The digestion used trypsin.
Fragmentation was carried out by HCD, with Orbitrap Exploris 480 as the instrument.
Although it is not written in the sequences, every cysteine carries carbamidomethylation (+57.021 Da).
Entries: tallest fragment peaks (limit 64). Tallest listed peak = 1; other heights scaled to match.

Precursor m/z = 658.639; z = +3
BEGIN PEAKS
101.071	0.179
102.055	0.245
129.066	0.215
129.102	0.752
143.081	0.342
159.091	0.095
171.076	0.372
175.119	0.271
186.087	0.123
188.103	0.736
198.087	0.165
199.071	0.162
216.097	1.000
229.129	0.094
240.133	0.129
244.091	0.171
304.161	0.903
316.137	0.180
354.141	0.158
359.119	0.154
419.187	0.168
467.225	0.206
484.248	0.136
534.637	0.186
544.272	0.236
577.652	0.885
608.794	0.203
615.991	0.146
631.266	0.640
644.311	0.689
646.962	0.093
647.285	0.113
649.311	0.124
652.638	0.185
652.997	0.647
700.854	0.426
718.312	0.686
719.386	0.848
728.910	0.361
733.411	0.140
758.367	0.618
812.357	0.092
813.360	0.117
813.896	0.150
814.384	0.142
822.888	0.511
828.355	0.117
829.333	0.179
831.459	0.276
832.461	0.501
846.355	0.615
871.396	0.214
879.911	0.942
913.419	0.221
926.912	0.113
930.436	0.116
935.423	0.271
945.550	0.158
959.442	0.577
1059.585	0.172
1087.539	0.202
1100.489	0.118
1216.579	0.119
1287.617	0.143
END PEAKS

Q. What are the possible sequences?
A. NTNEDIAEKLQSPDDER (very high)

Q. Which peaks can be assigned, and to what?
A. 175.12 [y_1], 304.16 [y_2], 419.19 [y_3], 631.27 [y_5], 316.14 [y_5++], 846.36 [y_7], 959.44 [y_8], 1087.54 [y_9], 544.27 [y_9++], 1216.58 [y_10], 608.79 [y_10++], 1287.62 [y_11], 644.31 [y_11++], 700.85 [y_12++], 758.37 [y_13++], 822.89 [y_14++], 879.91 [y_15++], 930.44 [y_16++], 216.10 [b_2], 828.36 [y_7-H2O], 829.33 [y_7-NH3], 871.40 [y_15-NH3++], 198.09 [b_2-H2O], 199.07 [b_2-NH3], 188.10 [a_2], 652.64 [prec-H2O+++], 244.09 [internal-NE], 359.12 [internal-NED], 101.07 [imm Q], 102.06 [imm E]